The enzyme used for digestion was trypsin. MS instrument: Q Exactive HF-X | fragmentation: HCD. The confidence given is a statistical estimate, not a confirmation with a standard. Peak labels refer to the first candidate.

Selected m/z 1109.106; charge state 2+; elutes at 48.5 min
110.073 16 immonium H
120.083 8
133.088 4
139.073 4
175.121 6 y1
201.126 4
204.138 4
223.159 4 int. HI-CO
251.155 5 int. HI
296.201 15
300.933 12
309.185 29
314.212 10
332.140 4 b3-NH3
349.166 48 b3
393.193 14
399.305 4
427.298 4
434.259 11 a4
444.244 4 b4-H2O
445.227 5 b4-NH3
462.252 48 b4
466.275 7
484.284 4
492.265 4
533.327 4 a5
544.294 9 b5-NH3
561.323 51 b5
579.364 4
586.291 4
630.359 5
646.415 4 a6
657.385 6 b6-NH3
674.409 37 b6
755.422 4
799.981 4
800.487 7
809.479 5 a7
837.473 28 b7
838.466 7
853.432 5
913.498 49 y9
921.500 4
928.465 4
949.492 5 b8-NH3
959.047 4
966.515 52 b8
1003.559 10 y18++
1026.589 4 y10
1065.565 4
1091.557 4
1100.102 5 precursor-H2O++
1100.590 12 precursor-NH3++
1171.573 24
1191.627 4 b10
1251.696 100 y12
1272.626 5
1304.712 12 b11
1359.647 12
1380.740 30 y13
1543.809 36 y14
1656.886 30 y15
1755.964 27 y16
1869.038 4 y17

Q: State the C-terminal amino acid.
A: That is arginine (R).

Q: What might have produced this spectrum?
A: PNHIVLYEPQIPANTGNIAR [firm]

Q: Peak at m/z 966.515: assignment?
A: The m/z 966.515 peak is b8, meaning the first 8 residues (PNHIVLYE), charge 1+.

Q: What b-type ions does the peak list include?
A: b3, b4, b5, b6, b7, b8, b10 and b11.

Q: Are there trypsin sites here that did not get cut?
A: Missed sites: 0.